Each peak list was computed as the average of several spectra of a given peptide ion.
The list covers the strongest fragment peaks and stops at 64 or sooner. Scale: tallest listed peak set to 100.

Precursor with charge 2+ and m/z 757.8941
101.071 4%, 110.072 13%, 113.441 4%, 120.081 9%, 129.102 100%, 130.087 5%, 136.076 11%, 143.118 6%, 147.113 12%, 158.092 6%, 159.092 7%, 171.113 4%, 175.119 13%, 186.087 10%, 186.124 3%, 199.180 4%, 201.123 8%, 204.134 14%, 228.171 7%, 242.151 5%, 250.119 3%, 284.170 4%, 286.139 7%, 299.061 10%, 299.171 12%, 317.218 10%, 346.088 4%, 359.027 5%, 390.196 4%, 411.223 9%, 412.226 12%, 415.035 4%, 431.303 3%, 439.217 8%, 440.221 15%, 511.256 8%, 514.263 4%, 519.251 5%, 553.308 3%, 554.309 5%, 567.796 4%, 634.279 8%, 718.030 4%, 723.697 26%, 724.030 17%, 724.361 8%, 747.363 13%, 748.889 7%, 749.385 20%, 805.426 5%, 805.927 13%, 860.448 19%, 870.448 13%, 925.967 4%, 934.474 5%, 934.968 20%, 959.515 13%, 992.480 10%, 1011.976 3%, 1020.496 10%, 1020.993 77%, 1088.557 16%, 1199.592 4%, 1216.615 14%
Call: NALQEVIIDENTR
Estimated confidence: almost certain
Modifications: none | Theoretical neutral mass: 1513.7736 Da | Matched intensity: 23% | Backbone bonds with an ion: 9 of 12
Labelled peaks: 749.385 -> precursor-NH3++; 860.448 -> y(7); 1088.557 -> y(9); 1216.615 -> y(10); 747.363 -> y(6); 959.515 -> y(8); 175.119 -> y(1); 299.171 -> b(3); 186.087 -> b(2); 634.279 -> y(5); 748.889 -> precursor-H2O++; 158.092 -> a(2); 519.251 -> y(4); 1199.592 -> y(10)-NH3; 101.071 -> imm(Q)

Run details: Sample origin: Escherichia coli. Fragmentation type: HCD.